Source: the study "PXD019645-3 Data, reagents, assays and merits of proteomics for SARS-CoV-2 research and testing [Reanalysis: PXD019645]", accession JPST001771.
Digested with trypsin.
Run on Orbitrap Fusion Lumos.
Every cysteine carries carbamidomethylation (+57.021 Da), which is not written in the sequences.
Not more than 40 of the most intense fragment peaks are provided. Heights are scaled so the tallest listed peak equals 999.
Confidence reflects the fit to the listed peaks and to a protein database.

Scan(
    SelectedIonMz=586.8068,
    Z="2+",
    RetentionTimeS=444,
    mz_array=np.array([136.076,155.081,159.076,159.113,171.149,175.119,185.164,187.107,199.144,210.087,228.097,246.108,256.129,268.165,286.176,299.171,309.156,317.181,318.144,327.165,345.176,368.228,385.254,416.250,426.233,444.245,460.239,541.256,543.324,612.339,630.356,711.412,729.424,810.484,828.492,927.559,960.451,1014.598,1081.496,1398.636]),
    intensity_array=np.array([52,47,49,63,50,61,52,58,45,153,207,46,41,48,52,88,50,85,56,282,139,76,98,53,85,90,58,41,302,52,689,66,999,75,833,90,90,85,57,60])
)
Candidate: IVDDFGTHLR
Match confidence: outside chance, 30%
Alternative assignments: LVDDFGTHLR [outside chance, 30%]
Leucine and isoleucine cannot be told apart here.
Assigned peaks for the leading candidate:
175.119 → y1
185.164 → a2
960.451 → y8
Probable co-eluting peptide: ASSVVVSGTPIR, 2+, precursor 586.83. Ions: b2 159.076, b3 246.108, b4 345.176, y3 385.254, b5 444.245, y5 543.324, y6 630.356, y7 729.424, y8 828.492, y9 927.559, y10 1014.598